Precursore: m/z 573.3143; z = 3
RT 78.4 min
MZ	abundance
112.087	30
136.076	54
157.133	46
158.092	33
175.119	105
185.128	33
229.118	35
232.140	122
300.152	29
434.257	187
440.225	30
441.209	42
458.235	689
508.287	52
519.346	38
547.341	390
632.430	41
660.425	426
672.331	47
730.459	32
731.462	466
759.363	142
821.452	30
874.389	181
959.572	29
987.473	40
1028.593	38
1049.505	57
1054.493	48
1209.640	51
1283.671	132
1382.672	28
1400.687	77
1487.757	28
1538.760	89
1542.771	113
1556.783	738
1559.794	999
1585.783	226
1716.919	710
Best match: [+304.2071]-ELLALDSVDPEGR
P(correct): 0.99
Modifications: a TMTpro tag on the N-terminus
Elemental formula: C68[13C]7H125N17[15N]2O26
Calculated mass: 1716.9219 Da
Share of listed intensity explained: 48%
Backbone bonds with an ion: 10 of 12
Source protein: BAG family molecular chaperone regulator 3 (Bag3, A6IA08)
Position in protein: 463-475
Peak assignments: imm R-NH3 at 112.087; int(LA-CO) at 157.133; y1-NH3 at 158.092; y1 at 175.119; int(LA) at 185.128; int(LD) at 229.118; y2 at 232.140; int(ALD) at 300.152; b1 at 434.257; y4-H2O at 440.225; y4-NH3 at 441.209; y4 at 458.235; a2 at 519.346; b2 at 547.341; a3 at 632.430; b3 at 660.425; y6 at 672.331; b4 at 731.462; y7 at 759.363; y8 at 874.389; b6 at 959.572; y9 at 987.473; b7-H2O at 1028.593

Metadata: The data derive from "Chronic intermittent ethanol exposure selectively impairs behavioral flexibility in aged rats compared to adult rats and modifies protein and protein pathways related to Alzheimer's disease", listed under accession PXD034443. Organism of origin: Rattus norvegicus. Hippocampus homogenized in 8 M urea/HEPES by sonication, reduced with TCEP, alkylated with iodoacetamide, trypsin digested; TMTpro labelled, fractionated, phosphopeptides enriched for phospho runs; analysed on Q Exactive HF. The sample: material: hippocampus; time: aged (70 weeks old at start); tmt mix: ethanol gavage and water gavage rats; fraction: 17. Enzyme used for proteolysis: trypsin. Tandem mass spectra were obtained on Q Exactive HF.